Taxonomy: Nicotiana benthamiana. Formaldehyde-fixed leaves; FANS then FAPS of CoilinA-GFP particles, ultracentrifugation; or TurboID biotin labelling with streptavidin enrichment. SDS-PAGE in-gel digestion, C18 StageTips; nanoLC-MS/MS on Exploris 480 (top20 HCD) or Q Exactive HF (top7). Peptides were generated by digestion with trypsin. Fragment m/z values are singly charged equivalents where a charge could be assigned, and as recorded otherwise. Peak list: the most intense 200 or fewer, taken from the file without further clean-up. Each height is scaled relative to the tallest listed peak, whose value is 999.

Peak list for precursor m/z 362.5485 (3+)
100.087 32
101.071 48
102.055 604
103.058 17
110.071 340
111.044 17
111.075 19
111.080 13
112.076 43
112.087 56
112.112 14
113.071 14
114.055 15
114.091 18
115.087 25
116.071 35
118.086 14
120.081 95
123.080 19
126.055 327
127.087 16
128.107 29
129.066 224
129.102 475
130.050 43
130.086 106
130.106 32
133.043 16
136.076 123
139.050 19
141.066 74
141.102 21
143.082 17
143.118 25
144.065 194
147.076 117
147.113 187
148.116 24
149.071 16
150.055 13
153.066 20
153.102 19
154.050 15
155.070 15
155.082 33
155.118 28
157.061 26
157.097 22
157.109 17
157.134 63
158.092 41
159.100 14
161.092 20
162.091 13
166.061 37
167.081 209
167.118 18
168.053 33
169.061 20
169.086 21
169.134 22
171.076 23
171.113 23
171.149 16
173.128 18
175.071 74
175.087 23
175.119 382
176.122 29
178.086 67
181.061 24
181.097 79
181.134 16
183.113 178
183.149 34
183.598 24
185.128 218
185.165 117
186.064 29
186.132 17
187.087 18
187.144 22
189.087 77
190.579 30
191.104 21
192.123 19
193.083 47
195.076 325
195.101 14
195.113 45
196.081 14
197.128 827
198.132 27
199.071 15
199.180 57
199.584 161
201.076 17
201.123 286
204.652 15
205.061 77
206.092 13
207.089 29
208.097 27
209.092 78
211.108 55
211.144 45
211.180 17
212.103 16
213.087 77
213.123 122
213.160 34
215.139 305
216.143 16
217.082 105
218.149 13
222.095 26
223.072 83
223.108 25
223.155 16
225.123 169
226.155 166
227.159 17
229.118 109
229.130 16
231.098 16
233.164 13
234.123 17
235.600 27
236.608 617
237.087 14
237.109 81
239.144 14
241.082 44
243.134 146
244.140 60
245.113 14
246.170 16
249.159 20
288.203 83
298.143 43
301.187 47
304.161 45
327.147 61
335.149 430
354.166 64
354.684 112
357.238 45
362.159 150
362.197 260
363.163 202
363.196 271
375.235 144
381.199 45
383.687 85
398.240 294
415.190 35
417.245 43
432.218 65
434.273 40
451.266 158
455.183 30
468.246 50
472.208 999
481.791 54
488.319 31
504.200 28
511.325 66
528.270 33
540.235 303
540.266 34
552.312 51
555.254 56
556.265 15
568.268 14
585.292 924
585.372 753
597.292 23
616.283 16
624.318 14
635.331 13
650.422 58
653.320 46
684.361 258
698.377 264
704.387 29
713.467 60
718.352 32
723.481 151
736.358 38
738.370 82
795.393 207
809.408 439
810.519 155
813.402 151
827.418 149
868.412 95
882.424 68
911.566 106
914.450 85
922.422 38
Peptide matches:
  SSTPKPLSIR, probability 0.90
PTMs: none | Elemental formula: C47H84N14O15 | Bonds covered: 8 of 9 | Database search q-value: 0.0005 | Measured neutral mass: 1084.624 Da
Ions assigned: y5 = 585.372 | y1 = 175.119 | y7 = 810.519 | y3 = 375.235 | a2 = 147.076 | y8 = 911.566 | y2 = 288.203 | b2 = 175.071 | y6 = 713.467 | imm(R-NH3) = 112.087 | y6++ = 357.238 | y1-NH3 = 158.092 | y4 = 488.319 | y1 isotope = 176.122 | b2-H2O = 157.061 | y1-H2O = 157.109